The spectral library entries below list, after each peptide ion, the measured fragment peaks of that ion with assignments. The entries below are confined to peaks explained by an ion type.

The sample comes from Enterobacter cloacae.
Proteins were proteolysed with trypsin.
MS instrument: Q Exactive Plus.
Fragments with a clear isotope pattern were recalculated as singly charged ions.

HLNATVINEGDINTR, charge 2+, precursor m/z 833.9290
175.119 4 y1
223.156 42 a2
228.135 2 internal LN
251.151 61 b2
276.168 1 y2
347.183 18 b3-18
365.194 8 b3
373.184 1 y3-17
390.211 3 y3
408.238 2 a4
436.231 10 b4
503.295 19 y4
519.268 8 b5-18
537.280 6 b5
608.353 2 a6
618.334 10 b6-18
636.348 7 b6
675.345 11 y6
731.421 1 b7-18
749.432 5 b7
804.388 5 y7
863.480 1 b8
901.403 2 y8-17
918.431 22 y8
992.519 2 b9
1014.490 1 y9-17
1031.514 35 y9
1130.583 21 y10
1164.565 3 b11
1213.614 1 y11-18
1231.631 27 y11
1284.660 1 y12-18
1302.668 25 y12
1399.687 12 y13-17
1416.710 100 y13
1529.796 20 y14
1666.855 80 p
Match confidence: very strong, 99%

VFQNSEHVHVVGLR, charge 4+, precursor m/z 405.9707
120.081 100 imm(F)
158.093 7 y1-17
175.119 29 y1
209.140 4 internal HV-28
219.149 16 a2
237.135 8 internal HV
276.136 7 internal FQ
345.225 17 y3
444.294 27 y4
458.776 7 y8^2+
543.363 22 y5
680.424 44 y6
779.490 11 y7
916.551 6 y8
1132.626 13 y10
1229.649 11 y11-17
1246.673 28 y11
1357.708 41 y12-17
Match confidence: very strong, 99%

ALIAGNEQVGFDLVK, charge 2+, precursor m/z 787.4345
129.103 5 y1-18
130.087 6 y1-17
147.113 14 y1
157.134 55 a2
185.129 90 b2
242.151 4 internal IAG
243.110 5 internal AGN
244.094 4 internal NE
246.182 10 y2
298.214 52 b3
320.125 5 internal GFD
359.270 9 y3
369.252 7 b4
372.153 10 internal NEQ
433.211 6 internal GFDL
474.295 16 y4
523.290 4 b6-17
652.339 4 b7-17
669.359 4 b7
678.391 69 y6
777.457 44 y7
888.485 25 y8-17
905.514 24 y8
1016.550 8 y9-18
1034.556 25 y9
1148.599 22 y10
1205.620 96 y11
1259.643 11 y12-17
1276.658 100 y12
1389.744 20 y13
Match confidence: very strong, 99%

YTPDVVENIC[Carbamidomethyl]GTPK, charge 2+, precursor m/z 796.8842
129.102 4 y1-18
136.076 15 imm(Y)
147.112 4 y1
185.093 8 internal PD-28
213.087 49 internal PD
226.155 4 y2-18
237.124 23 a2
244.166 24 y2
247.107 2 b2-18
265.118 11 b2
312.156 48 internal PDV
402.236 5 y4
411.225 10 internal PDVV
540.269 7 internal PDVVE
544.254 3 y5-18
558.258 3 b5-18
562.266 14 y5
654.311 6 internal PDVVEN
675.356 7 y6
787.880 2 p-18^2+
789.395 27 y7
900.428 5 y8-18
901.415 2 y8-17
999.496 3 y9-18
1017.505 63 y9
1116.571 25 y10
1231.600 22 y11
1310.647 18 y12-18
1328.654 100 y12
1429.705 5 y13
Match confidence: very strong, 99%

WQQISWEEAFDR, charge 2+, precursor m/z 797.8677
120.081 42 imm(F)
159.092 78 imm(W)
173.129 5 internal IS-28
175.119 49 y1
183.113 6 internal IS-18
201.124 6 internal IS
257.125 9 internal QQ
287.152 6 a2
298.119 39 b2-17
315.145 45 b2
370.210 5 internal QQI
426.178 8 b3-17
437.215 6 y3
443.204 30 b3
508.255 20 y4
637.296 25 y5
766.338 33 y6
952.412 35 y7
1152.533 63 y9
1280.594 100 y10
1390.641 16 y11-18
1391.632 25 y11-17
Match confidence: very strong, 99%